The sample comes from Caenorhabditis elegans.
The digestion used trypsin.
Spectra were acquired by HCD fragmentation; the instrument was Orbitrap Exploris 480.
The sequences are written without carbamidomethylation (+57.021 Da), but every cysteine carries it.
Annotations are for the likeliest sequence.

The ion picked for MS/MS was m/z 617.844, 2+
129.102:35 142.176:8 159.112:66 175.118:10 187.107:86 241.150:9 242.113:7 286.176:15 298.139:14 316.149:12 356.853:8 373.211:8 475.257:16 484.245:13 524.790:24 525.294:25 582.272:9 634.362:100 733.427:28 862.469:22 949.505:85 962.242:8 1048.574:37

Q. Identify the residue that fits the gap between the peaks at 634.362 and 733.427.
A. It works out to 99.065, which fits valine (V) (residue mass 99.068).

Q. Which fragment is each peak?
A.
634.362 y5
187.107 b2
949.505 y8
159.112 a2
1048.574 y9
733.427 y6
525.294 y9 2+ isotope
524.790 y9 2+
862.469 y7
475.257 y8 2+
286.176 b3
298.139 VSE-H2O internal
316.149 VSE internal
175.118 y1
373.211 b4

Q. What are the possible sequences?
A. SVVSEVPFSKR
Estimated confidence: 99%
Alternative assignments: none

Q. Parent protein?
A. Large ribosomal subunit protein eL22 (rpl-22, P52819), residues 73 to 83.

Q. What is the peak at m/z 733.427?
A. m/z 733.427: y6, the last 6 residues (VPFSKR), charge 1+.

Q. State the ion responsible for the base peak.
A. The ion at m/z 634.362 is y5, corresponding to the last 5 residues (PFSKR), charge 1+.

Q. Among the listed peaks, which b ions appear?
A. b2, b3 and b4.